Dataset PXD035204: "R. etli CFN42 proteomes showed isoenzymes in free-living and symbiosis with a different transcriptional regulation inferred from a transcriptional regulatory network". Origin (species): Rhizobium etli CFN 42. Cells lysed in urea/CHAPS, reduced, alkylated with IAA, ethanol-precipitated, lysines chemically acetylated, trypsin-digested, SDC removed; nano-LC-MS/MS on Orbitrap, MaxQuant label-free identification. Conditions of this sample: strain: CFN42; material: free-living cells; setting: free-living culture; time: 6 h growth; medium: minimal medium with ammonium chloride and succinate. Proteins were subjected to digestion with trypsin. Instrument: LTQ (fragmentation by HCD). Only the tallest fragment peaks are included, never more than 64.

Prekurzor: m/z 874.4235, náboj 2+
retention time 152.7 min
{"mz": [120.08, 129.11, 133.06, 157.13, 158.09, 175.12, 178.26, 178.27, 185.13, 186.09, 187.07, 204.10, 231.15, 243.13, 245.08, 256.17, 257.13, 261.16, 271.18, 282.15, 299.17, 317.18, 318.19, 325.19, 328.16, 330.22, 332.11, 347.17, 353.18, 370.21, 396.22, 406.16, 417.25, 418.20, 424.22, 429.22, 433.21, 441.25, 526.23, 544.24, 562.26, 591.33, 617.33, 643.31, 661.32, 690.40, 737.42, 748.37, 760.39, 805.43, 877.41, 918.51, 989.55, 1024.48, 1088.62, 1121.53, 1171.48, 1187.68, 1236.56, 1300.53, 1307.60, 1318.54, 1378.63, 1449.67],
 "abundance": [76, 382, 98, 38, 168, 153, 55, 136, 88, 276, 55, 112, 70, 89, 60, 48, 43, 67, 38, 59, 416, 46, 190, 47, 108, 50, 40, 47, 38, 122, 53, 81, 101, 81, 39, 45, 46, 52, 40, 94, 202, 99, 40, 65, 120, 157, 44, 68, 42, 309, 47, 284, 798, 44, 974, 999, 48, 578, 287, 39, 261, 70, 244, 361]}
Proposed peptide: NAIAAADPFEMAELER
Match confidence: 0.99
Close rivals: none found
PTMs: none
Theoretical neutral mass: 1746.8247 Da
Share of listed intensity explained: 38%
Bonds covered: 11 of 15
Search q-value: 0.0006
Protein match: Hypothetical conserved protein (RHE_PF00106, Q2JZI7)
Taxon: Rhizobium etli
Neutral mass: 1746.832 Da
Labelled peaks: imm(F) (120.08), a(2) (158.09), y(1) (175.12), b(2) (186.09), internal AIA (256.17), a(3) (271.18), b(3)-NH3 (282.15), b(3) (299.17), b(4)-NH3 (353.18), b(4) (370.21), b(5)-NH3 (424.22), b(5) (441.25), y(5) (617.33), y(6) (748.37), y(7) (877.41), y(8) (1024.48), y(9) (1121.53), y(10) (1236.56), y(11) (1307.60), y(12) (1378.63), y(13) (1449.67)